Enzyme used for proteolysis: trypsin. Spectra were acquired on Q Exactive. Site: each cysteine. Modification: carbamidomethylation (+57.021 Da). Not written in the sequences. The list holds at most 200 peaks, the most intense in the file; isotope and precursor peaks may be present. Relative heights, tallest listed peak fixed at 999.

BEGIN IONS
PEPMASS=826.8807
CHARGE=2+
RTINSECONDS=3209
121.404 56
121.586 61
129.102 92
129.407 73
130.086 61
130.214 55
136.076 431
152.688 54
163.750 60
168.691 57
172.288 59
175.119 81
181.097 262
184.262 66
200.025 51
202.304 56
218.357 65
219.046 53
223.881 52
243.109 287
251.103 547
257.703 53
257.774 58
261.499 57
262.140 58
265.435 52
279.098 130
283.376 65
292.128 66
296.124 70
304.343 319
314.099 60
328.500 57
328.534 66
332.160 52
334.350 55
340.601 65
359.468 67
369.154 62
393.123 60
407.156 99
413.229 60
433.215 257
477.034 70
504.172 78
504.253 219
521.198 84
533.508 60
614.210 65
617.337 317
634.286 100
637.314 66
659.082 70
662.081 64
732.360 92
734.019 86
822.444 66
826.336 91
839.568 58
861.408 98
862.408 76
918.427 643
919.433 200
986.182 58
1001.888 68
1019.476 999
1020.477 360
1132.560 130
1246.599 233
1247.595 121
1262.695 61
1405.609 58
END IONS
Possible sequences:
* DYQNLTGEDLAGGGSR - 99%
Mods: none
Chemical formula: C67H105N21O28
Calculated mass: 1651.7438 Da
Matched intensity: 62%
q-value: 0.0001
Interpreted peaks: 175.119 y1, 433.215 y5, 504.253 y6, 617.337 y7, 732.360 y8, 861.408 y9, 918.427 y10, 1019.476 y11, 1132.560 y12, 1246.599 y13, 279.098 b2, 407.156 b3, 521.198 b4, 634.286 b5, 504.172 b4-NH3, 251.103 a2, 243.109 int(QN), 292.128 int(YQ), 136.076 immonium Y, 862.408 y9 M+1, 919.433 y10 M+1, 1020.477 y11 M+1, 1247.595 y13 M+1